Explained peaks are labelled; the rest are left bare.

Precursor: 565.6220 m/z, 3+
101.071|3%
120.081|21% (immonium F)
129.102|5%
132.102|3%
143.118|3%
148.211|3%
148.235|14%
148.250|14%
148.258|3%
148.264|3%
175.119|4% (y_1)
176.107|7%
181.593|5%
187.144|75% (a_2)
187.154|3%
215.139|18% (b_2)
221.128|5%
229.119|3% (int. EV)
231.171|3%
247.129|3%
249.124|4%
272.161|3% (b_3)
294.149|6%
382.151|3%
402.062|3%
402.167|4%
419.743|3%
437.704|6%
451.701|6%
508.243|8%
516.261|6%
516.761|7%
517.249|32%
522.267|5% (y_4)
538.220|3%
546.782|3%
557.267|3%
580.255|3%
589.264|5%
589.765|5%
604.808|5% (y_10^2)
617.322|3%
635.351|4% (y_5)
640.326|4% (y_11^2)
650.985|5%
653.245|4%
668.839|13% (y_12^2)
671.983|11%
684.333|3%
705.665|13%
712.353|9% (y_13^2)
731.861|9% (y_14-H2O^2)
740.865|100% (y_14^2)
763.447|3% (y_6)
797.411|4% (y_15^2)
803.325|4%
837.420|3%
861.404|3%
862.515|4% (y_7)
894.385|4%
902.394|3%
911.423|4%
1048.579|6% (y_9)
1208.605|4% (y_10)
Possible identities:
1. TLGSGAC(+57.02)GEVKLAFER (99%)
Modifications: carbamidomethylation on C7; Chemical formula: C72H119N21O24S; Theoretical neutral mass: 1693.8458 Da; Share of listed intensity explained: 54%; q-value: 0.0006; Neutral mass: 1693.844 Da; Stretches of unproven order: G8-E9, A13-E15

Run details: The enzyme used for digestion was trypsin. Run on Orbitrap Eclipse.